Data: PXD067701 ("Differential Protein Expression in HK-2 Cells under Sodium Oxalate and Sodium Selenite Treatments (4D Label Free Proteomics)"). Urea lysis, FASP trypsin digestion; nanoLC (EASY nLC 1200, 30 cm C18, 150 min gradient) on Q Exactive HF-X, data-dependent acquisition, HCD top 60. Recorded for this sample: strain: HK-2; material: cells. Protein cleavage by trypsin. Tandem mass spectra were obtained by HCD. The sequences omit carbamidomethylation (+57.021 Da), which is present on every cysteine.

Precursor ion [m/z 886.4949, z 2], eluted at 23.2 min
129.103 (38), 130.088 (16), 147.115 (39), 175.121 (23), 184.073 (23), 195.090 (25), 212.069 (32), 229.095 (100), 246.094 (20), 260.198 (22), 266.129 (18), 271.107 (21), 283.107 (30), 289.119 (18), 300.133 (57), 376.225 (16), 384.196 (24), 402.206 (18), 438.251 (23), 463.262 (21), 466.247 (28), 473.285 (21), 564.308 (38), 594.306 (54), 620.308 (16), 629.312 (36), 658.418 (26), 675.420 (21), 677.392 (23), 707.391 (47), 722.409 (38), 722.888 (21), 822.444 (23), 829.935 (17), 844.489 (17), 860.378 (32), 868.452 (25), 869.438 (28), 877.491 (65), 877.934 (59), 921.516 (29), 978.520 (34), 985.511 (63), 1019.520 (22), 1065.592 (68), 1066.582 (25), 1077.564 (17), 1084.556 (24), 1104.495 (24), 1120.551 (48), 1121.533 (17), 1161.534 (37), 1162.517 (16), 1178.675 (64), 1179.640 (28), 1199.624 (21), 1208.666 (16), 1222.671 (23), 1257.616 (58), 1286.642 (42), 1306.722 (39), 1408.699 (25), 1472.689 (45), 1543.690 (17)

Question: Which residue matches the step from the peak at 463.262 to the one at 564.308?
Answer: The gap amounts to 101.046; the matching residue is threonine (T) at residue mass 101.048.

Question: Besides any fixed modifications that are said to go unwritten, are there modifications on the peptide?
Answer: No, there is none to report.

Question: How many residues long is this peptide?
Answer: A total of 16 residues.

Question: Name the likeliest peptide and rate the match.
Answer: ISQHQISTSIITSTQK
Estimated confidence: 99%
Alternative assignments: nothing close

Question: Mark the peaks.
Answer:
  129.10 y_1-H2O
  130.09 y_1-NH3
  147.12 y_1
  376.23 y_3
  438.25 a_4
  463.26 y_4
  466.25 b_4
  564.31 y_5
  594.31 b_5
  677.39 y_6
  707.39 b_6
  722.41 y_13²⁺
  877.49 parent-H2O²⁺
  1065.59 y_10
  1178.68 y_11
  1208.67 b_11
  1306.72 y_12